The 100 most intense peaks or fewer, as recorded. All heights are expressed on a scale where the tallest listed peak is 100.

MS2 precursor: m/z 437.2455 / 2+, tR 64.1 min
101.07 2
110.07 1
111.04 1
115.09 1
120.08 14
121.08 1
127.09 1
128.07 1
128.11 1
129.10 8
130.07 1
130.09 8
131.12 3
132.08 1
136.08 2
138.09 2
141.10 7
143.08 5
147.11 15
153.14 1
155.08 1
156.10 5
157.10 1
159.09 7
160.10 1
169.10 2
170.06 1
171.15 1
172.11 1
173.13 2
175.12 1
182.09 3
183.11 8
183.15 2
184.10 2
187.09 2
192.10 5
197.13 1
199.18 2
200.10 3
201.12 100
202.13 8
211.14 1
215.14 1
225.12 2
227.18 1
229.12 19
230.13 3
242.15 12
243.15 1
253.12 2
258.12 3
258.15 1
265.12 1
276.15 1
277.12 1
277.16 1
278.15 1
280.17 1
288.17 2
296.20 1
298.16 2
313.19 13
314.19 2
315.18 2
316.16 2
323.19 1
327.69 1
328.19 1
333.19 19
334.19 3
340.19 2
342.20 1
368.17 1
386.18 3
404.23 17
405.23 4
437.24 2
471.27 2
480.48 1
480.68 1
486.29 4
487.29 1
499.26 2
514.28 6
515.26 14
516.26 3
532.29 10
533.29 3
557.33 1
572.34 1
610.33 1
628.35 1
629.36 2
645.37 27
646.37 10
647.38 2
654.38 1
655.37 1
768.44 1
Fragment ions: 147.11 y1, 333.19 y2, 404.23 y3, 532.29 y4, 645.37 y5, 323.19 y5(2+), 229.12 b2, 342.20 b3, 129.10 y1-H2O, 130.09 y1-NH3, 315.18 y2-H2O, 316.16 y2-NH3, 514.28 y4-H2O, 515.26 y4-NH3, 628.35 y5-NH3, 201.12 a2, 172.11 internal QA-CO, 199.18 internal LL-CO, 200.10 internal QA, 227.18 internal LL, 230.13 internal AW-CO, 242.15 internal LQ, 258.12 internal AW, 313.19 internal LQA, 386.18 internal QAW, 499.26 internal LQAW, 101.07 imm Q, 159.09 imm W, 160.10 imm W+i, 202.13 a2+i, 243.15 internal LQ+i, 314.19 internal LQA+i, 334.19 y2+i, 405.23 y3+i, 516.26 y4-NH3+i, 533.29 y4+i, 646.37 y5+i, 647.38 y5+2i
Suggested sequence: DLLQAWK (99%)
Mods: none | Elemental formula: C41H64N10O11 | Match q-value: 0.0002 | Protein match: Eukaryotic translation initiation factor 3 subunit M (eIF3m, Q7JVI3) | Location: 353-359 | Taxon: Drosophila melanogaster | Observed mass: 872.476 Da | Stretches of unproven order: D1-L2

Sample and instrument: The specimen is from Drosophila melanogaster. Protease: trypsin. The instrument in this experiment was Q Exactive; ions were fragmented by HCD.